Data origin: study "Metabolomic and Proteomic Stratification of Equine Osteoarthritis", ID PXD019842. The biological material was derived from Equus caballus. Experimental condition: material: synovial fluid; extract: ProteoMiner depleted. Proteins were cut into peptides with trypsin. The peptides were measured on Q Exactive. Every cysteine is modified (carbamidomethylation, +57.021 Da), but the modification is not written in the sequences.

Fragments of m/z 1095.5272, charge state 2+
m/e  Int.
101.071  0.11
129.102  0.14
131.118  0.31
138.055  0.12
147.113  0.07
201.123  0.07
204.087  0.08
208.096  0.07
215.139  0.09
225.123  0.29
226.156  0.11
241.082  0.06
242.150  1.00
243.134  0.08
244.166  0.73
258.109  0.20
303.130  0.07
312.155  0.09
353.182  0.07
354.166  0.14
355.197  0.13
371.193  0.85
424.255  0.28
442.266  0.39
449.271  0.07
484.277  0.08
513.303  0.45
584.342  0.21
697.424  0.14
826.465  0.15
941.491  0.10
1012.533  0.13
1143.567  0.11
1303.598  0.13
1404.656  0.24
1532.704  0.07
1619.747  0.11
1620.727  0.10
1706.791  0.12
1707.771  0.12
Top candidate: LQELSSQTCMADELAAPTPK (0.99)
Modified residues: only the fixed ones
Error: +2.5 ppm
Backbone bonds with an ion: 17 of 19
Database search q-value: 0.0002
Protein: Fatty acid synthase (FASN, F7DDN1)
Position in protein: 2270-2289
Measured neutral mass: 2189.040 Da
Order taken from the database: L1-Q2, P17-T18
Marked peaks: {"Q immonium": 101.071, "y1-H2O": 129.102, "y1": 147.113, "int(LS)": 201.123, "int(EL-CO)": 215.139, "b2-NH3": 225.123, "y2-H2O": 226.156, "b2": 242.150, "int(EL)": 243.134, "y2": 244.166, "int(QE)": 258.109, "int(SSQ)": 303.130, "b3-H2O": 353.182, "b3-NH3": 354.166, "b3": 371.193, "y4-H2O": 424.255, "y4": 442.266, "b4": 484.277, "y5": 513.303, "y6": 584.342, "y7": 697.424, "y8": 826.465, "y9": 941.491, "y10": 1012.533, "y11": 1143.567, "y12": 1303.598, "y13": 1404.656, "y14": 1532.704, "y15": 1619.747, "y16": 1706.791}